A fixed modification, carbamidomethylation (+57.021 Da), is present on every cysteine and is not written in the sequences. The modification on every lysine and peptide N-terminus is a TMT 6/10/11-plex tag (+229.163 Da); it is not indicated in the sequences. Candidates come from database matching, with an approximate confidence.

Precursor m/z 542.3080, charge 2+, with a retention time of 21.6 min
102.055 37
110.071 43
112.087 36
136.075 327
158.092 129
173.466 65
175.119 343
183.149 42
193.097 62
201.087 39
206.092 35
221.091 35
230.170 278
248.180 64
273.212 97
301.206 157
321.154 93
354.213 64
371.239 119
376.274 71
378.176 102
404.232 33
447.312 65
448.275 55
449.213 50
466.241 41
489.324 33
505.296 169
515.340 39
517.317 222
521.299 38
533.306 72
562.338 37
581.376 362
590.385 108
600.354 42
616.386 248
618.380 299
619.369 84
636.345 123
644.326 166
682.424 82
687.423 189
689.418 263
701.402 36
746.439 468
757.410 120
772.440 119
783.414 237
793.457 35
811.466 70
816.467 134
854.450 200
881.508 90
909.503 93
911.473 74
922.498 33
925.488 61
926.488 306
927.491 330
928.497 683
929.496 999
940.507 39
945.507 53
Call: AFGLAGYR (prob. 99%)
Calculated mass: 1082.6076 Da | Backbone bonds with an ion: 7 of 7 | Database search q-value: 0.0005 | Source protein: Protein phosphatase 2C homolog 2 (CTHT_0050940, G0SD91) | Protein positions: 351-358 | Precursor neutral mass: 1082.601 Da | Stretches of unproven order: none
Peak labels: b6 (746.439), y1 (175.119), Imm-Y (136.075), b4 (618.380), cleaved tag (230.170), b5 (689.418), y7 (783.414), b3 (505.296), b1 (301.206), y1-NH3 (158.092), y6 (636.345), a4 (590.385), y3-NH3 (378.176), a1 (273.212), y2-NH3 (321.154), b7 (909.503), a7 (881.508), prec-H2O++ (533.306), b2 (448.275), y4-NH3 (449.213), y4 (466.241), Imm-R-NH3 (112.087)
Apparently also in the isolation window: SSLVAEETPLPVR [z=3] - y3 (371.239), b2 (404.232), b3 (517.317), y5 (581.376), b4 (616.386), y6 (682.424), b5 (687.423), y7 (811.466), b6 (816.467), y8 (940.507), b7 (945.507)

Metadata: Source species: Thermochaetoides thermophila. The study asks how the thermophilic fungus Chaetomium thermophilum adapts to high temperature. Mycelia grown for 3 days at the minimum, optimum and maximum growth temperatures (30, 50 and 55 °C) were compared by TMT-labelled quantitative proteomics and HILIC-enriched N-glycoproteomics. Conditions of this sample: strain: CGMCC 3.17990; material: mycelium; medium: CCM medium; time: 3 days growth; temperature: 30, 50 and 55 °C mixed in one TMT set; fraction: 16. Enzyme: trypsin. The mass spectrometer used was Q Exactive Plus, with HCD as the fragmentation method.